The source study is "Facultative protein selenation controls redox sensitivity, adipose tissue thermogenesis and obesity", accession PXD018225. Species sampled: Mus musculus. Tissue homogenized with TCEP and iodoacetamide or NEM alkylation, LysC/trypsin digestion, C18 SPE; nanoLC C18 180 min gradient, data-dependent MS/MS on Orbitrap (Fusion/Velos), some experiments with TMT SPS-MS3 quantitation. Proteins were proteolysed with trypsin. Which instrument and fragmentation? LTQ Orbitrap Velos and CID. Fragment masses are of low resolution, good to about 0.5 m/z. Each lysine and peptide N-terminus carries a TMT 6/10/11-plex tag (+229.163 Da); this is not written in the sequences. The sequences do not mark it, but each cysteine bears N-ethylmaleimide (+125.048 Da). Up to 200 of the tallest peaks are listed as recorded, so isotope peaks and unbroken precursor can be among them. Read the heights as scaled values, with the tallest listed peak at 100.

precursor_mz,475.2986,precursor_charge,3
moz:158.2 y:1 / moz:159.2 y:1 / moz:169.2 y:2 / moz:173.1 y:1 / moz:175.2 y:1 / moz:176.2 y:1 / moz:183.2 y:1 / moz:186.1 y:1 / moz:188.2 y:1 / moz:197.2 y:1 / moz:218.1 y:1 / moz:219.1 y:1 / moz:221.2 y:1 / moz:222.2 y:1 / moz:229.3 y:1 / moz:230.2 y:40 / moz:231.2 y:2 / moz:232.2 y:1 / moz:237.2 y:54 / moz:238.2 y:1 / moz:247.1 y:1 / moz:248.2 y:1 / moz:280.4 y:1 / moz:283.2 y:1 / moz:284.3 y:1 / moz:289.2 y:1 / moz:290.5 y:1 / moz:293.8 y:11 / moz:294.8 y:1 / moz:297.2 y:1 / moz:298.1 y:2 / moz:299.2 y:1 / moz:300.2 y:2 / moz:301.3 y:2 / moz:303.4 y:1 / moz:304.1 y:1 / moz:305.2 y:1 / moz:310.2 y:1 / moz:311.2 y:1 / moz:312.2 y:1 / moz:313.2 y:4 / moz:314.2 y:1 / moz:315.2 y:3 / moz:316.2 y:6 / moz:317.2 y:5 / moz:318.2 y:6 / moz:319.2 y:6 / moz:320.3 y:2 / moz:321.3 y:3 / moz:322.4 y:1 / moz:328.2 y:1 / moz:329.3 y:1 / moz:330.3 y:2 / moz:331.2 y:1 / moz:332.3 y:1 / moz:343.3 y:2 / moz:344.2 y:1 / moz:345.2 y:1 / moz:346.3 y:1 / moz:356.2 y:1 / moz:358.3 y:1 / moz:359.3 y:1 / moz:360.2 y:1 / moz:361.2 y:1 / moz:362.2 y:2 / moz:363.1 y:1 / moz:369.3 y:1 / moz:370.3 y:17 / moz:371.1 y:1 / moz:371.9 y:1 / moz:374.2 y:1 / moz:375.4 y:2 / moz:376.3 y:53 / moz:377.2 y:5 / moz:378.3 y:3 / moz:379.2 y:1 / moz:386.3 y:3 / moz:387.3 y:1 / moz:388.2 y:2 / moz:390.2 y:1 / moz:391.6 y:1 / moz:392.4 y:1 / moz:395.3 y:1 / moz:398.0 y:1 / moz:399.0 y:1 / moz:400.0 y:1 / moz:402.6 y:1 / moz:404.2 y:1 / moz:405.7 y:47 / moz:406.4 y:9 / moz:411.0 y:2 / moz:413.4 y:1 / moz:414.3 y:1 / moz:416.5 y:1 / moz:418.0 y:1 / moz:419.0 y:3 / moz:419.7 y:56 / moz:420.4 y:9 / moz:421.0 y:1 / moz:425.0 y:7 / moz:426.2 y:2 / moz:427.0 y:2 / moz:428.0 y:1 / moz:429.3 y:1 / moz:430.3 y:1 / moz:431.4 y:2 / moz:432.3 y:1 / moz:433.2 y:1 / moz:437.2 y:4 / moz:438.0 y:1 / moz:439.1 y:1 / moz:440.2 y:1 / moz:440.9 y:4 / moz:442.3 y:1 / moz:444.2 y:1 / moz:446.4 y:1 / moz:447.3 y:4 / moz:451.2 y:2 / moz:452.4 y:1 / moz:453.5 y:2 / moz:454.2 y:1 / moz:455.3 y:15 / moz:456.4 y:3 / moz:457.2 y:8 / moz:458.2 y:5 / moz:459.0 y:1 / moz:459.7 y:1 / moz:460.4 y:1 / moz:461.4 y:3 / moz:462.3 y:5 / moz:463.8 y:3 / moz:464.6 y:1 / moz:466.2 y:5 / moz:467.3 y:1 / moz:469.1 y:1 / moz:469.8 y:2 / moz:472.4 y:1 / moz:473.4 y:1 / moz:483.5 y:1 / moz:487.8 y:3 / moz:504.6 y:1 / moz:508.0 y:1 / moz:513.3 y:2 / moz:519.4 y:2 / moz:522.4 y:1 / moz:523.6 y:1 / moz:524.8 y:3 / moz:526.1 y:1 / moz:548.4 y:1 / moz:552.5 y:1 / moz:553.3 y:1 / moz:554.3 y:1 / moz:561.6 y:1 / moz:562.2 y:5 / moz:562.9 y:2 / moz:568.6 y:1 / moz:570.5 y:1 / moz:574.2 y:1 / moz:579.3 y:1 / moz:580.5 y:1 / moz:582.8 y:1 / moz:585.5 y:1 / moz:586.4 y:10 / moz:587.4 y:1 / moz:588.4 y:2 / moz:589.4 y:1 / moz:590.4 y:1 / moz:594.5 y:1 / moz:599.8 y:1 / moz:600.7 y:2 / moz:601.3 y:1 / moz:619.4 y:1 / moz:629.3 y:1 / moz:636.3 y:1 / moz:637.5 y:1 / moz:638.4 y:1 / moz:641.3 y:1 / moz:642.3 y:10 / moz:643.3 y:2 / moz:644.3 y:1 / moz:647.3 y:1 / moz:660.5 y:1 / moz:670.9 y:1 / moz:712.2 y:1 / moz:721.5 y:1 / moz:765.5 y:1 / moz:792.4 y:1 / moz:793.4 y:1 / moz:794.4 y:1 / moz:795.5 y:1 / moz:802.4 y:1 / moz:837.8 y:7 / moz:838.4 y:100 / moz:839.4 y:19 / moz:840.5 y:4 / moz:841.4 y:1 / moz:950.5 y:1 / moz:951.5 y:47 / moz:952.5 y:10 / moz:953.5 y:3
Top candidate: ALCPVIPK
Assignment confidence: 0.95
Chemical formula: C61[13C]8H116N12[15N]2O15S
Theoretical neutral mass: 1422.8674 Da
Intensity explained: 55%
Bonds covered: 6 of 7
Protein: Polyribonucleotide nucleotidyltransferase 1, mitochondrial (Pnpt1, Q8K1R3)
Protein's organism: Mus musculus
Neutral mass: 1422.874 Da
Stretches of unproven order: L2-C3
Peak assignments:
| m/z | ion |
|---|---|
| 838.4 | b5 |
| 419.7 | b5++ |
| 237.2 | y2++ |
| 376.3 | y1 |
| 951.5 | b6 |
| 839.4 | b5 iso1 |
| 370.3 | b4++ |
| 455.3 | y2-H2O |
| 293.8 | y3++ |
| 642.3 | b3 |
| 586.4 | y3 |
| 952.5 | b6 iso1 |
| 377.2 | y1 iso1 |
| 562.2 | y7++ |
| 386.3 | a2 |
| 524.8 | b7++ |
| 301.3 | b1 |
| 643.3 | b3 iso1 |
| 587.4 | y3 iso1 |